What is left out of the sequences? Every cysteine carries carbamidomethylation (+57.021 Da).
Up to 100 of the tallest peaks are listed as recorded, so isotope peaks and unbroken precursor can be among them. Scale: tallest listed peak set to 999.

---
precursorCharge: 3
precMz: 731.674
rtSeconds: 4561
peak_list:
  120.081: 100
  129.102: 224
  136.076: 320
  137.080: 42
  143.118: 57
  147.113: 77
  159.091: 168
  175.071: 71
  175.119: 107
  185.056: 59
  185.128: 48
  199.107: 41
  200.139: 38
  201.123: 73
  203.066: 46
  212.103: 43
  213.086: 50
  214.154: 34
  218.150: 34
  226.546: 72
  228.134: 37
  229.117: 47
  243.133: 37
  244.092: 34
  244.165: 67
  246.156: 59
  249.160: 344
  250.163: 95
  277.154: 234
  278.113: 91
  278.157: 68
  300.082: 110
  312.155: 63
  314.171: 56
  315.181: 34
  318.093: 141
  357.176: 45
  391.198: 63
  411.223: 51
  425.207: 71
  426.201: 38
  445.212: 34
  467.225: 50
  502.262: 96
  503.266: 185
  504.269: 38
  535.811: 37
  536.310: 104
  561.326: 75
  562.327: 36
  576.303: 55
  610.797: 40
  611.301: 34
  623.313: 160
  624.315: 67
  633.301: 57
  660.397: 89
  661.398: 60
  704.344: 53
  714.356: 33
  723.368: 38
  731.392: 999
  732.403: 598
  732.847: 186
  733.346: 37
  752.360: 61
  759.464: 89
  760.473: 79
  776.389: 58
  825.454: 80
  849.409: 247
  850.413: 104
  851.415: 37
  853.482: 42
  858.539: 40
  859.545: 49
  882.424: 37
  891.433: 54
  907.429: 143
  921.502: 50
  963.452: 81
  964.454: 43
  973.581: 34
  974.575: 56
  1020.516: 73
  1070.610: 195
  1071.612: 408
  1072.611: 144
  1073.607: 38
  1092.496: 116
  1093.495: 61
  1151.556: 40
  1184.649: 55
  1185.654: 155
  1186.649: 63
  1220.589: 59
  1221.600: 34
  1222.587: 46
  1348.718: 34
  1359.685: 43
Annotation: imm. Y = 136.076, imm. Y isotope = 137.080, imm. W = 159.091, a2 = 175.071, y1 = 175.119, b2-H2O = 185.056, b2 = 203.066, b3-H2O = 300.082, b3 = 318.093, internal-LEN = 357.176, y7(2+) = 425.207, y3 = 467.225, y10(2+) = 610.797, y10(2+) isotope = 611.301, y5 = 623.313, y5 isotope = 624.315, y6 = 752.360, y7 = 849.409, y7 isotope = 850.413, y7 2nd isotope = 851.415, y8 = 963.452, y8 isotope = 964.454, y9 = 1092.496, y9 isotope = 1093.495, y10 = 1220.589, y10 isotope = 1221.600
Peptide call: DSDLENLWKENPEGVYER
Confidence in the match: 99%
Explained intensity: 25%
Bonds covered: 10 of 17
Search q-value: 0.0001
Measured neutral mass: 2192.000 Da
Likely interfering peptide: IYNPDVVVTELAK/2 at m/z 730.90, with y1 = 147.113, y2 = 218.150, b2 = 277.154, b3 = 391.198, y5 = 561.326, y7 = 759.464, y10 = 1070.610, y11 = 1184.649

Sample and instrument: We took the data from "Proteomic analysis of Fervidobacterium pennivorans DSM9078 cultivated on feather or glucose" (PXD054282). This sample is of Fervidobacterium pennivorans DSM 9078 origin. Sample conditions: strain: DSM 9078; genome: CP003260. The proteins were cleaved with trypsin. What were the spectra measured on? Orbitrap Exploris 480.